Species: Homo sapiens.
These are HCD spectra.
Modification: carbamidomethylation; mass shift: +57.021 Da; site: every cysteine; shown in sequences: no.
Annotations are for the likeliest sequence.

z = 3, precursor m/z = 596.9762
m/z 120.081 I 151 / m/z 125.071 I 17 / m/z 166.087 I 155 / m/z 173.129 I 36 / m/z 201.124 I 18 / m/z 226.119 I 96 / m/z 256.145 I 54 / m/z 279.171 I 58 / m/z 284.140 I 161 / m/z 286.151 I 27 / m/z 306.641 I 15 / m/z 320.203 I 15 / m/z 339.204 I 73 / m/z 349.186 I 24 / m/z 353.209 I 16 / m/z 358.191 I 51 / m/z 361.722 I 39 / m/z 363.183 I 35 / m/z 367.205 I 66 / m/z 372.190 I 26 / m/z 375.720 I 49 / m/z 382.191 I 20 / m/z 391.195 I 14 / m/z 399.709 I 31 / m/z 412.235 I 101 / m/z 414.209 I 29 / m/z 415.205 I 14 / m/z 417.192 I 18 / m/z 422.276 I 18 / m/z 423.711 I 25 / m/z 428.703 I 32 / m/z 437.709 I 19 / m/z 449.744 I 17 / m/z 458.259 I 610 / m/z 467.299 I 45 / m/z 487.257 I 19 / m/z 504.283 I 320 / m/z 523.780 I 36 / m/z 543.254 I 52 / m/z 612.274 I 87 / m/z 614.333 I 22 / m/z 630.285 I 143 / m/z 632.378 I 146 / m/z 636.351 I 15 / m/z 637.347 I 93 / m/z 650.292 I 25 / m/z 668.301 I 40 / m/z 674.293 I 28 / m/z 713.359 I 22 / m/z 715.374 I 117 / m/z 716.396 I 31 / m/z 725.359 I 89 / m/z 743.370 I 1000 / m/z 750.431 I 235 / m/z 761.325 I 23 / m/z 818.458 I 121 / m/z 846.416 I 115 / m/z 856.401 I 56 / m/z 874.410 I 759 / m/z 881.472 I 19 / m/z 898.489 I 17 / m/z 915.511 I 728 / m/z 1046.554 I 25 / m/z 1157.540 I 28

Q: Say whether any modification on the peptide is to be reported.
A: No reportable modification.

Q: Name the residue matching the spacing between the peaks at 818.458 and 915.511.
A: They sit 97.053 apart, and that matches proline (P) (residue mass 97.053).

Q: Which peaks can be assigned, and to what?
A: 166.087 = y1 +F; 279.171 = y2 +L; 504.283 = y4 +PQ; 632.378 = y5 +K; 818.458 = y6 +W; 915.511 = y7 +P; 458.259 = y7 2+; 1046.554 = y8 +M; 523.780 = y8 2+; 286.151 = b2 +ER; 414.209 = b3 +Q; 543.254 = b4 +E; 630.285 = b5 +S; 743.370 = b6 +L; 372.190 = b6 2+; 874.410 = b7 +M; 437.709 = b7 2+; 1157.540 = b9 +PW; 487.257 = y4-NH3; 898.489 = y7-NH3; 449.744 = y7-NH3 2+; 612.274 = b5-H2O; 306.641 = b5-H2O 2+; 725.359 = b6-H2O; 363.183 = b6-H2O 2+; 856.401 = b7-H2O; 428.703 = b7-H2O 2+; 715.374 = a6; 846.416 = a7; 173.129 = SL-CO internal; 201.124 = SL internal; 226.119 = PQ internal; 256.145 = PW-CO internal; 284.140 = PW internal; 339.204 = PQL internal; 412.235 = PWK internal; 467.299 = KPQL internal; 637.347 = PWKPQ internal; 750.431 = PWKPQL internal; 120.081 = imm. F

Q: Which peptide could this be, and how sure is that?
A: ERQESLMPWKPQLF
How sure: 99%